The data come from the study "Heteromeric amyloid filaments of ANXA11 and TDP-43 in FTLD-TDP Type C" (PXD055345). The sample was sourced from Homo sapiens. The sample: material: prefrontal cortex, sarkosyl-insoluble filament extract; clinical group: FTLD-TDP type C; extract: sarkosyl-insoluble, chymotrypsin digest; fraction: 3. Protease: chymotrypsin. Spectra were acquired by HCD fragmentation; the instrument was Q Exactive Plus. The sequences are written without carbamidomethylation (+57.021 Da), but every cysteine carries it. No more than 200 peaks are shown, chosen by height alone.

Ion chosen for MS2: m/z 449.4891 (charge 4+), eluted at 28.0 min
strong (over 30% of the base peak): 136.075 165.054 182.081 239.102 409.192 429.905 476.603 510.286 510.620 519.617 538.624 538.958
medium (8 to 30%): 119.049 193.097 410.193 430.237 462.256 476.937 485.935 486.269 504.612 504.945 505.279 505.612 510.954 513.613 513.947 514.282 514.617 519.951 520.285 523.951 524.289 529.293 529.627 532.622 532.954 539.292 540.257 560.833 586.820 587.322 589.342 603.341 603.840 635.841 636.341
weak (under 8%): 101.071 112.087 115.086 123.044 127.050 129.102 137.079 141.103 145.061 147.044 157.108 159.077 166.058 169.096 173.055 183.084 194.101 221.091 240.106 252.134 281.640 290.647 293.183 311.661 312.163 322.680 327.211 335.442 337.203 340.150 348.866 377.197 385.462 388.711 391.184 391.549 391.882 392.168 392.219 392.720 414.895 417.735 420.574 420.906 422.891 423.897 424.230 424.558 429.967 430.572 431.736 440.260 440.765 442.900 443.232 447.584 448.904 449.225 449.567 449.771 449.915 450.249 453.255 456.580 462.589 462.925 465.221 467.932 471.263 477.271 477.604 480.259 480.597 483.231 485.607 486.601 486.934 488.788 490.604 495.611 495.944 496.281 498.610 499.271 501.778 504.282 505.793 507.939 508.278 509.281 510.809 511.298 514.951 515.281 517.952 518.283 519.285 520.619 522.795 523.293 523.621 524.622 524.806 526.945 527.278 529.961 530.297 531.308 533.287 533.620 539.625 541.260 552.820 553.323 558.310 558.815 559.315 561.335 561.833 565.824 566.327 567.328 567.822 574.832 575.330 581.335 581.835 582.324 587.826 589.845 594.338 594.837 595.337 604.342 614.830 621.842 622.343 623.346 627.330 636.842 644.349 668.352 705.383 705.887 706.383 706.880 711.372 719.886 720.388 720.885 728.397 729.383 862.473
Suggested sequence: RHDGRLVARPEPATGY
Probability correct: 99%
Modifications: none | Formula: C77H123N27O23 | Theoretical neutral mass: 1793.9285 Da | Precursor error: -0.7 ppm | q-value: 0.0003 | Organism: Homo sapiens | Observed mass: 1793.927 Da | Order taken from the database: R1-D3, G4-R5, L6-V7, P10-E11
What each peak is: 182.081 y_1; 239.102 y_2; 340.150 y_3; 409.192 b_3; 311.661 b_5^2; 417.735 b_7^2; 453.255 b_8^2; 531.308 b_9^2; 644.349 b_11^2; 429.905 b_11^3; 462.256 b_12^3; 728.397 b_13^2; 485.935 b_13^3; 519.617 b_14^3; 538.624 b_15^3; 221.091 y_2-H2O; 391.184 b_3-H2O; 392.168 b_3-NH3; 522.795 b_9-NH3^2; 635.841 b_11-NH3^2; 719.886 b_13-NH3^2; 141.103 int PA-CO; 145.061 int DG-CO; 159.077 int TG; 169.096 int PA; 173.055 int DG; 327.211 int GRL; 480.259 int RPEP; 112.087 Imm-R-NH3; 136.075 Imm-Y; 137.079 Imm-Y M+1; 183.084 y_1 M+1; 240.106 y_2 M+1; 312.163 b_5^2 M+1; 410.193 b_3 M+1; 430.237 b_11^3 M+1; 430.572 b_11^3 M+2; 462.589 b_12^3 M+1; 462.925 b_12^3 M+2; 486.269 b_13^3 M+1; 486.601 b_13^3 M+2; 486.934 b_13^3 M+3; 519.951 b_14^3 M+1; 520.285 b_14^3 M+2; 520.619 b_14^3 M+3; 523.293 b_9-NH3^2 M+1; 538.958 b_15^3 M+1; 539.292 b_15^3 M+2; 539.625 b_15^3 M+3; 636.341 b_11-NH3^2 M+1; 636.842 b_11-NH3^2 M+2; 720.388 b_13-NH3^2 M+1; 720.885 b_13-NH3^2 M+2